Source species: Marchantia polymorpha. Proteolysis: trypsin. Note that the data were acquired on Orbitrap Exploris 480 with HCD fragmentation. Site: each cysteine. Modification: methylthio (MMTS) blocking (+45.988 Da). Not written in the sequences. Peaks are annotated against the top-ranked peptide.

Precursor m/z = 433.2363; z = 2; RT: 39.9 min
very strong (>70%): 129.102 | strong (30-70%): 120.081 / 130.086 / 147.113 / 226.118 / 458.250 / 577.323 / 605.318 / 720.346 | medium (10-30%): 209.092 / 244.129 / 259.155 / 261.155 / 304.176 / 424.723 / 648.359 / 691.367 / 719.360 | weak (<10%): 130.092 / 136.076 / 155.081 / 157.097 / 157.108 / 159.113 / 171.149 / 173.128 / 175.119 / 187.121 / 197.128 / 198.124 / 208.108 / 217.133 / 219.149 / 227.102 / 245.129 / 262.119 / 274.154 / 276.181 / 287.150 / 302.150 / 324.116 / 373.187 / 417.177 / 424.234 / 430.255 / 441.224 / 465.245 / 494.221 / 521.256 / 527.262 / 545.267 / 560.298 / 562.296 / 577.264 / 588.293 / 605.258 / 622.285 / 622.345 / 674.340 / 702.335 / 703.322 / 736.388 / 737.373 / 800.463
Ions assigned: 147.113 is y1 +K; 261.155 is y2 +N; 465.245 is y4 +GF; 562.296 is y5 +P; 304.176 is b2 +RF; 458.250 is b4 +PG; 605.318 is b5 +F; 719.360 is b6 +N; 129.102 is y1-H2O; 130.086 is y1-NH3; 244.129 is y2-NH3; 545.267 is y5-NH3; 287.150 is b2-NH3; 441.224 is b4-NH3; 588.293 is b5-NH3; 702.335 is b6-NH3; 276.181 is a2; 430.255 is a4; 577.323 is a5; 691.367 is a6; 424.234 is precursor-H2O^2; 424.723 is precursor-NH3^2; 155.081 is int PG; 217.133 is int FP-CO; 245.129 is int FP; 262.119 is int FN; 302.150 is int FPG; 120.081 is imm(F)
Likeliest peptide: RFPGFNK (confidence 0.99)
Modified residues: none
Calculated monoisotopic mass: 864.4606 Da
Explained intensity: 70%
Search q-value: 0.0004
Precursor neutral mass: 864.458 Da
Stretches of unproven order: R1-F2